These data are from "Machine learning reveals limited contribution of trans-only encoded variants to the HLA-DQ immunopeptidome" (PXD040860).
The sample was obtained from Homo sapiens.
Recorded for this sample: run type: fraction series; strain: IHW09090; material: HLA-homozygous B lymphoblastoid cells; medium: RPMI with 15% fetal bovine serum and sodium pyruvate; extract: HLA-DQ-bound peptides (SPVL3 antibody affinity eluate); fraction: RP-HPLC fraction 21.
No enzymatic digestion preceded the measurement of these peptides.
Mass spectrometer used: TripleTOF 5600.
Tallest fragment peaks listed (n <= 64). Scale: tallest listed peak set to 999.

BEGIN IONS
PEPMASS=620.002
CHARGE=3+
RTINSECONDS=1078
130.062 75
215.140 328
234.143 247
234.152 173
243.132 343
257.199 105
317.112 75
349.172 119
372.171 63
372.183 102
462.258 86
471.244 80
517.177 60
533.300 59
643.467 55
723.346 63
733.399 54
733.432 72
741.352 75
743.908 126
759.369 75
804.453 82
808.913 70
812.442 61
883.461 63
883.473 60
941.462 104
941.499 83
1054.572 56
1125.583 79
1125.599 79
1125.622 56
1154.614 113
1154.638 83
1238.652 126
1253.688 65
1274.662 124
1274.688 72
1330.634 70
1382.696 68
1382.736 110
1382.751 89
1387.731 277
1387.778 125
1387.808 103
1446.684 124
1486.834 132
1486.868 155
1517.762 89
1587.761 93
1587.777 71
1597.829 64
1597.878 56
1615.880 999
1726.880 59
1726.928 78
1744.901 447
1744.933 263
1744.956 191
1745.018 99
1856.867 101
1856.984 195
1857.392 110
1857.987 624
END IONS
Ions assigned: 234.143 is y2, 349.172 is y3, 462.258 is y4, 533.300 is y5, 733.399 is y7, 804.453 is y8, 1274.662 is y12, 1387.731 is y13, 1486.834 is y14, 743.908 is y14^2+, 1615.880 is y15, 1744.901 is y16, 243.132 is b2, 372.171 is b3, 471.244 is b4, 1054.572 is b9, 1125.583 is b10, 1238.652 is b11, 1597.878 is y15-H2O, 1726.880 is y16-H2O, 215.140 is a2, 1857.987 is p
Peptide: IEEVLQRGEALSALDSK
Confidence: 99%
Other contenders: none
Modified residues: none
Elemental formula: C79H136N22O29
Calculated mass: 1856.9844 Da
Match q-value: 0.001
Protein: Vesicle-trafficking protein SEC22b (SEC22B, O75396)
Position in protein: 153-169
Protein's organism: Homo sapiens
Neutral mass: 1856.984 Da
Order not fixed by the main ion series: Q6-E9, S16-K17